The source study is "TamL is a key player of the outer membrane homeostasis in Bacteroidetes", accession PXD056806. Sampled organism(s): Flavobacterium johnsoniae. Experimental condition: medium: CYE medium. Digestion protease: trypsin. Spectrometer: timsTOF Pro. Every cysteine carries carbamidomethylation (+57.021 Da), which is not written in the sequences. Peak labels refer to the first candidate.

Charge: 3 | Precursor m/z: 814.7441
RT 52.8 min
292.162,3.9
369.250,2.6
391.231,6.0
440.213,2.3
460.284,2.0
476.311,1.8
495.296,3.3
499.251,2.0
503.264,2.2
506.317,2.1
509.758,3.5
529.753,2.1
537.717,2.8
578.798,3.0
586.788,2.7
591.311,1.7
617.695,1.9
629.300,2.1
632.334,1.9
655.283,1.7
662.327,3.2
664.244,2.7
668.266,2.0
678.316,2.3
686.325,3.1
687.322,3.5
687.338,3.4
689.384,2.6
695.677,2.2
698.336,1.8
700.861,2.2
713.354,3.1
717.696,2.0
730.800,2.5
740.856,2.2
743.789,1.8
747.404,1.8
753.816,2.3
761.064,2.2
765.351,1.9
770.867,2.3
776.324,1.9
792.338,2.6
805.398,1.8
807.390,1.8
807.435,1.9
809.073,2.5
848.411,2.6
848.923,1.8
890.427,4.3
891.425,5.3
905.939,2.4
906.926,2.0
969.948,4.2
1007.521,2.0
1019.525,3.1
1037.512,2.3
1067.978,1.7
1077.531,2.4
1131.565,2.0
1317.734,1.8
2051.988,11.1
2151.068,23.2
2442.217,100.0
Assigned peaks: y4 at 460.284, y8 at 890.427, y9++ at 509.758, y15++ at 848.411, y16++ at 905.939, y17++ at 969.948, y18 at 2051.988, y19 at 2151.068, b2 at 292.162, b3 at 391.231, b6 at 747.404, b8++ at 499.251, y20-NH3++ at 1131.565, precursor-NH3+++ at 809.073, precursor at 2442.217
Assignment: YKVLQDSYNALEKNSNDALEK
Chance of being right: 0.90
Modifications: none
Theoretical neutral mass: 2441.2074 Da
Precursor mass error: +1.2 ppm
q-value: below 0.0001
Order taken from the database: Y1-K2, S7-Y8, N9-E12, N14-D17, A18-K21